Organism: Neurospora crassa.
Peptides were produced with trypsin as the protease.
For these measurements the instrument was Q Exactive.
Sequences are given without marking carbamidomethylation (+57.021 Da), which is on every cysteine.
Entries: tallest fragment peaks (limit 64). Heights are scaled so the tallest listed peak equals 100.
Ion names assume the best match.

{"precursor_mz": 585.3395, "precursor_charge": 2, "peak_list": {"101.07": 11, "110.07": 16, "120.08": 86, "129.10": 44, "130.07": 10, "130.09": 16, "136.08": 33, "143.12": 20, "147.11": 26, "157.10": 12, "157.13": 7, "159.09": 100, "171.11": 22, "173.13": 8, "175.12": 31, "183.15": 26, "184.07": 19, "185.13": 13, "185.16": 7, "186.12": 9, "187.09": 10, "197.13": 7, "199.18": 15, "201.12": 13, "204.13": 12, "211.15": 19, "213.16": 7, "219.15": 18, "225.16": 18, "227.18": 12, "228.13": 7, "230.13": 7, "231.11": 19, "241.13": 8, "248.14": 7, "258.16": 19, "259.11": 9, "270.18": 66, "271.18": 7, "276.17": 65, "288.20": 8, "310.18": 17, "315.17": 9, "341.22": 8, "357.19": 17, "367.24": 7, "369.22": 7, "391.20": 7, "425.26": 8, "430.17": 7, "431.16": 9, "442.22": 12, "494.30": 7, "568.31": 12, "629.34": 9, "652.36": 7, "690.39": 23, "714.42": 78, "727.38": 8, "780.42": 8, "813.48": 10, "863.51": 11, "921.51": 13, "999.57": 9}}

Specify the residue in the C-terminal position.
That is arginine (R).

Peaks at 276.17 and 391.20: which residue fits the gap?
The two peaks differ by 115.03; this matches aspartate (D), residue mass 115.03.

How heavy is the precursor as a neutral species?
From (m/z − 1.00728) × 2 we get 1168.664 Da.

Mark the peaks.
175.12 (y1 +R), 276.17 (y2 +T), 391.20 (y3 +D), 714.42 (y6 +PLL), 813.48 (y7 +V), 999.57 (y8 +W), 171.11 (b2 +AV), 357.19 (b3 +W), 258.16 (y2-H2O), 143.12 (a2), 159.09 (Imm-W)

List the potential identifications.
1. AVWVPLLDTR: very strong

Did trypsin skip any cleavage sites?
No missed sites.